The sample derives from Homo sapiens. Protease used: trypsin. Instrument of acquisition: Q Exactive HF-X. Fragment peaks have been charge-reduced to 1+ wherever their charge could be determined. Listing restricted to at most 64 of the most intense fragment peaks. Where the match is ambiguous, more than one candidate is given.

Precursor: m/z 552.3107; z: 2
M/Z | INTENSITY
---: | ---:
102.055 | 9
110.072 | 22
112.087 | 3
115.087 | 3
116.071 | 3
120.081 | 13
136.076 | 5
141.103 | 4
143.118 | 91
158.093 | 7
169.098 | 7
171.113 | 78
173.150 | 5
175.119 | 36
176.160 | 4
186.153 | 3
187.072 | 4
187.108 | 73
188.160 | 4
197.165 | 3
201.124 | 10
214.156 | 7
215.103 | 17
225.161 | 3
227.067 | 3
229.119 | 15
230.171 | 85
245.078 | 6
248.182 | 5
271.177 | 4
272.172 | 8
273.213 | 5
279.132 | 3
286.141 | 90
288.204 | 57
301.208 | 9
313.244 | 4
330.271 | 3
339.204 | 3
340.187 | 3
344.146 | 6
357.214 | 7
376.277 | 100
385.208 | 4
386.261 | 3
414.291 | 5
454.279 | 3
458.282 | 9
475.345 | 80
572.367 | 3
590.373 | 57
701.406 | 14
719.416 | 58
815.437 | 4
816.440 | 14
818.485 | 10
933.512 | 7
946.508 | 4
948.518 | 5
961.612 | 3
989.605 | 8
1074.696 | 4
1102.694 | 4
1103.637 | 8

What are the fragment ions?
- y1, 376.277
- y2, 475.345
- y3, 590.373
- y4, 719.416
- y5, 818.485
- y6, 933.512
- b2, 171.113
- b3, 286.141
- b4, 385.208
- y3-H2O, 572.367
- y4-H2O, 701.406
- a2, 143.118
- a4, 357.214
- internal-DV-CO, 187.108
- internal-LD-CO, 201.124
- internal-DV, 215.103
- internal-ED-H2O, 227.067
- internal-LD, 229.119
- internal-ED, 245.078
- internal-DVE, 344.146
- E immonium, 102.055
- cleaved tag, 230.171

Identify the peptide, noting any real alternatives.
#1 GLDVEDVK[TMT6plex]	99%

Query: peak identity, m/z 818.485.
The peak at m/z 818.485 belongs to y5, i.e. the last 5 residues (VEDVK), charge 1+.